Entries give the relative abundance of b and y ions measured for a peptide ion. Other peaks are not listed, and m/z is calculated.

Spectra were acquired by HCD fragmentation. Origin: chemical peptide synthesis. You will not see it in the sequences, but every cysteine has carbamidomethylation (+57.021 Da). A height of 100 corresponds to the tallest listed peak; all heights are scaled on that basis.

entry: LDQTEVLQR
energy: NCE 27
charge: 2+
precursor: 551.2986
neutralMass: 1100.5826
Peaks
175.119		85 [y1]
229.118		66 [b2]
303.178		44 [y2]
357.177		34 [b3]
416.262		97 [y3]
437.243		64 [y7^2]
458.225		27 [b4]
494.757		13 [y8^2]
515.330		57 [y4]
644.373		63 [y5]
745.420		100 [y6]
873.479		45 [y7]
988.506		41 [y8]

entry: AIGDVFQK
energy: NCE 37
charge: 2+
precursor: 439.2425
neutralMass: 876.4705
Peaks
147.113		100 [y1]
185.128		57 [b2]
275.171		46 [y2]
422.240		52 [y3]
521.308		33 [y4]
636.335		13 [y5]
693.357		96 [y6]

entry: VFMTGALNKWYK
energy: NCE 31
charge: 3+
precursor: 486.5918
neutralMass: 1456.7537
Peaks
147.113		67 [y1]
247.144		49 [b2]
310.176		24 [y2]
426.242		20 [y6^2]
461.761		6 [y7^2]
490.272		28 [y8^2]
496.255		31 [y3]
540.795		100 [y9^2]
606.316		82 [y10^2]
679.850		33 [y11^2]
738.393		31 [y5]
851.477		35 [y6]
922.515		20 [y7]
979.536		84 [y8]
1080.584		76 [y9]

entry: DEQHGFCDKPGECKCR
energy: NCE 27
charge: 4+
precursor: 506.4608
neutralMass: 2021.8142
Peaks
175.119		8 [y1]
245.077		27 [b2]
312.141		66 [y4^2]
335.150		10 [y2]
453.700		56 [y7^2]
463.245		16 [y3]
505.216		57 [y12^3]
510.194		12 [b4]
517.747		11 [y8^2]
550.903		100 [y13^3]
575.261		47 [y9^2]
593.589		34 [y14^3]
655.276		33 [y10^2]
700.780		30 [b12^2]
989.342		12 [b8]

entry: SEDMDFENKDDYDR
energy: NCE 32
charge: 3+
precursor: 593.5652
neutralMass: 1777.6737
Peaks
175.119		25 [y1]
217.082		47 [b2]
290.146		3 [y2]
332.109		27 [b3]
406.183		2 [y6^2]
453.209		25 [y3]
463.204		11 [y7^2]
527.725		8 [y8^2]
568.236		19 [y4]
601.260		46 [y9^2]
658.773		35 [y10^2]
683.263		37 [y5]
724.293		33 [y11^2]
781.807		100 [y12^2]
811.358		16 [y6]
846.328		7 [y13^2]
925.401		33 [y7]
1054.444		21 [y8]
1201.512		8 [y9]
1316.539		7 [y10]

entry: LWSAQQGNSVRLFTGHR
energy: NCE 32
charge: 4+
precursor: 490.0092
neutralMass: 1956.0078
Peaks
175.119		32 [y1]
244.138		3 [y6^3]
300.171		26 [b2]
369.199		11 [y3]
396.220		3 [y10^3]
415.227		17 [y11^3]
443.754		5 [y7^2]
458.240		11 [b4]
470.247		10 [y4]
493.288		12 [y8^2]
524.278		3 [y14^3]
536.804		26 [y9^2]
586.298		5 [b5]
593.826		33 [y10^2]
614.315		17 [b11^2]
617.315		4 [y5]
622.336		100 [y11^2]
686.366		63 [y12^2]
750.395		30 [y13^2]
771.378		5 [b7]
785.914		5 [y14^2]
829.430		5 [y15^2]

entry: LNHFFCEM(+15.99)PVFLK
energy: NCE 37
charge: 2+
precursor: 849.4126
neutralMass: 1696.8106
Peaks
147.113		74 [y1]
260.197		47 [y2]
365.193		100 [b3]
407.265		48 [y3]
512.262		30 [b4]
548.223		13 [b8^2]
603.386		54 [y5]
659.330		12 [b5]
750.422		7 [y6]
819.361		10 [b6]
948.403		26 [b7]
1095.439		31 [b8]

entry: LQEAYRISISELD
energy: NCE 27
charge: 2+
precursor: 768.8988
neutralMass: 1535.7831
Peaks
134.045		13 [y1]
242.150		93 [b2]
247.129		96 [y2]
371.193		25 [b3]
376.171		8 [y3]
437.743		1 [b7^2]
442.230		10 [b4]
463.203		23 [y4]
481.259		11 [b8^2]
537.801		10 [b9^2]
576.288		5 [y5]
581.317		15 [b10^2]
605.293		4 [b5]
645.838		50 [b11^2]
663.320		4 [y6]
702.380		18 [b12^2]
712.357		5 [y12^2]
761.394		18 [b6]
776.404		2 [y7]
874.478		21 [b7]
932.505		13 [y8]
961.510		32 [b8]
1074.594		72 [b9]
1095.568		16 [y9]
1161.626		27 [b10]
1166.605		20 [y10]
1290.669		100 [b11]
1295.648		68 [y11]

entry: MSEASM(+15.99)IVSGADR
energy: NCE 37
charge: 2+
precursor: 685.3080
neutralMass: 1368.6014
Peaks
175.119		65 [y1]
219.080		26 [b2]
290.146		8 [y2]
348.122		22 [b3]
418.204		28 [y4]
505.237		92 [y5]
604.305		100 [y6]
717.389		74 [y7]
864.424		15 [y8]
951.456		26 [y9]
1022.494		15 [y10]
1151.536		6 [y11]

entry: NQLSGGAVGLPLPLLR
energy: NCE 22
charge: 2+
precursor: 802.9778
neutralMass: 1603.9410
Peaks
175.119		25 [y1]
243.109		73 [b2]
356.193		46 [b3]
443.225		16 [b4]
498.340		40 [y4]
628.305		33 [b7]
708.477		100 [y6]
727.373		48 [b8]
784.395		34 [b9]
878.582		84 [y8]
897.479		41 [b10]
977.651		33 [y9]
1162.731		28 [y12]
1249.763		37 [y13]

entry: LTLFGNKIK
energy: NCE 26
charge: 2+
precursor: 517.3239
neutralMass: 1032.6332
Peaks
147.113		16 [y1]
215.139		59 [b2]
260.197		5 [y2]
328.223		6 [b3]
353.716		6 [y6^2]
387.729		1 [b7^2]
388.292		2 [y3]
410.258		78 [y7^2]
460.782		61 [y8^2]
475.292		4 [b4]
502.335		4 [y4]
532.313		1 [b5]
559.356		63 [y5]
646.356		1 [b6]
706.425		100 [y6]
774.451		8 [b7]
819.509		100 [y7]
887.535		16 [b8]
920.556		22 [y8]